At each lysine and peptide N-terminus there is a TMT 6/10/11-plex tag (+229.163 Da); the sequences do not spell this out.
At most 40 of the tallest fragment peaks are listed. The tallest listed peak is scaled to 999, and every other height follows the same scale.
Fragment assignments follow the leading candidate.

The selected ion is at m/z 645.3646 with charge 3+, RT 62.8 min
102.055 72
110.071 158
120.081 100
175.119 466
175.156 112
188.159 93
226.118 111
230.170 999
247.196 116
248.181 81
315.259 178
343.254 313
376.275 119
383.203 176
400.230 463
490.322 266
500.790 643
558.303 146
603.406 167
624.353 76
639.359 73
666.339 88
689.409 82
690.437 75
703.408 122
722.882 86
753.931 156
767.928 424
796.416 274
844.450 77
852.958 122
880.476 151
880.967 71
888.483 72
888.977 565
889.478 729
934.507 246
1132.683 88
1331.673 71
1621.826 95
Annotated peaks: imm. E 102.055; imm. F 120.081; y1 175.119; int. PQ 226.118; cleaved tag 230.170; a1 315.259; b1 343.254; y3-NH3 383.203; y3 400.230; b2 490.322; y6²⁺ 500.790; y7²⁺ 558.303; b3 603.406; precursor-H2O³⁺ 639.359; y9²⁺ 666.339; b4 690.437; b8²⁺ 703.408; y10²⁺ 722.882; b9²⁺ 767.928; y11²⁺ 796.416; b11²⁺ 880.476; b6 934.507; y9 1331.673
Top hit: LFISEDNKEPQR
Probability: 99%
Chemical formula: C80[13C]8H142N20[15N]2O26
Precursor error: +2.3 ppm
Explained intensity: 67%
Backbone bonds with an ion: 9 of 11
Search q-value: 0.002
Taxon: Plasmodium falciparum
Order not shown by the fragments: N7-K8, P10-Q11

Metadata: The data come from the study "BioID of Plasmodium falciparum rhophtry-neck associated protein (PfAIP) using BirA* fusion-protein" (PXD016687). Sampled organism(s): Plasmodium falciparum. The sample: material: schizont-infected erythrocytes; genotype: PfAIP-2xFKBP-GFP with mCherry-FRB-BirA* ligase; extract: streptavidin enrichment of biotinylated proteins; method: TMT labelling, nanoLC-MS/MS Q Exactive Plus, positive DDA; mixed samples: rapalog-treated and untreated. The digestion used trypsin.